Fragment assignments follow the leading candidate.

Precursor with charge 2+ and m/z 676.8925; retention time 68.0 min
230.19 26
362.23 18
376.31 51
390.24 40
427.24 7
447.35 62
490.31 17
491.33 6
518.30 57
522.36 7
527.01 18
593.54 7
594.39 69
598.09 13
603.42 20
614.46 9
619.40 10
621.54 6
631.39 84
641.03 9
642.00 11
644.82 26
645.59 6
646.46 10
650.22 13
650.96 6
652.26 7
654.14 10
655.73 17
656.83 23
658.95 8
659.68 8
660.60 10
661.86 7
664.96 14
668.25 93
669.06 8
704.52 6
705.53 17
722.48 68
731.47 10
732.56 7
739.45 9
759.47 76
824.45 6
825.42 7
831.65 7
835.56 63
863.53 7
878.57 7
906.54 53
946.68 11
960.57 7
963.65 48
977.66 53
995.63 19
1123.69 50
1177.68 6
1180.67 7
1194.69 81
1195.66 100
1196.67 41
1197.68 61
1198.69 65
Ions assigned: 376.31: y1 +K(+229.16), 447.35: y2 +A, 594.39: y3 +F, 722.48: y4 +Q, 835.56: y5 +L, 963.65: y6 +Q, 390.24: b1 +(+229.16)-C(+57.02), 518.30: b2 +Q, 631.39: b3 +L, 759.47: b4 +Q, 906.54: b5 +F, 977.66: b6 +A, 704.52: y4-H2O, 705.53: y4-NH3, 946.68: y6-NH3, 614.46: b3-NH3, 960.57: b6-NH3, 362.23: a1, 490.31: a2, 603.42: a3, 731.47: a4, 878.57: a5, 668.25: parent-H2O(2+)
Candidate sequences:
#1 (+229.16)-C(+57.02)QLQFAK(+229.16) (prob. 99%)
Formula: C55[13C]8H103N13[15N]2O15S
Protein match: Microtubule cross-linking factor 1 (MTCL1, Q9Y4B5)
Residues: 507-513
Neutral mass: 1351.770 Da
Order taken from the database: none

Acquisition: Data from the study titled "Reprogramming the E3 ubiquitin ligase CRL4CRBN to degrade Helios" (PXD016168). Sample: Homo sapiens. Sample conditions: run type: fraction series; strain: Jurkat; material: cells; health: T-cell acute lymphoblastic leukemia cell line; time: 4 hours; tmt channels: vehicle (DMSO) x3, ALV1 1 µM, ALV2 1 µM; fraction: 8. Digestion enzyme: trypsin. Tandem mass spectra were obtained on Orbitrap Fusion Lumos by means of CID fragmentation. Fragment tolerance: 0.5 m/z.